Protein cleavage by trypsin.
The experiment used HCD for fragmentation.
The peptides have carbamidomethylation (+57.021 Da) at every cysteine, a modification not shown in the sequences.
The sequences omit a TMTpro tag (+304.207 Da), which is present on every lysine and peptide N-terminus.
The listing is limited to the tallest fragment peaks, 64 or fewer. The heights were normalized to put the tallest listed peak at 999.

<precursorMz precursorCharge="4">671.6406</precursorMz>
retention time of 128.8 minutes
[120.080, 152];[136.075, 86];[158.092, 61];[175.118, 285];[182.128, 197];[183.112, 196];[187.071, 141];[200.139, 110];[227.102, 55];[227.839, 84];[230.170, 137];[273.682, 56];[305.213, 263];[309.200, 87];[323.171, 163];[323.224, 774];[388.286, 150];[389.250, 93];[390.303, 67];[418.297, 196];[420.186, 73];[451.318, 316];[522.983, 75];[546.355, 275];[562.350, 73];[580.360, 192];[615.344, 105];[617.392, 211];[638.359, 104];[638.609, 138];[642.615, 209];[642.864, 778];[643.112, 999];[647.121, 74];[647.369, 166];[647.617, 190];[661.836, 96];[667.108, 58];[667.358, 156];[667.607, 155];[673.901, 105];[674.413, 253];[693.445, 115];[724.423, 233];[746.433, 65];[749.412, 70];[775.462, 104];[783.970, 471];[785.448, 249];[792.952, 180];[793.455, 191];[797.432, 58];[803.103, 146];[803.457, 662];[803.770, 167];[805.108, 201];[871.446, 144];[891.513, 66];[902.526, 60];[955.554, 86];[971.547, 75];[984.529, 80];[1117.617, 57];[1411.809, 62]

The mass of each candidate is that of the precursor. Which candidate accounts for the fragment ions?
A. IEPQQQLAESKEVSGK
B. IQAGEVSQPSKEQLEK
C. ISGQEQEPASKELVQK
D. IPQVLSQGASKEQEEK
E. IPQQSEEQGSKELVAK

B

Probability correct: 99%
Matched peaks:
  451.318 y(1) +K
  580.360 y(2) +E
  693.445 y(3) +L
  783.970 y(8)++
  522.983 y(8)+++
  891.513 y(10)++ +SQ
  418.297 b(1) +I
  546.355 b(2) +Q
  617.392 b(3) +A
  674.413 b(4) +G
  803.457 b(5) +E
  902.526 b(6) +V
  1117.617 b(8) +SQ
  562.350 y(2)-H2O
  775.462 y(8)-NH3++
  785.448 b(5)-H2O
  971.547 b(7)-H2O
  390.303 a(1)
  746.433 int. PSKE
  305.213 tag ion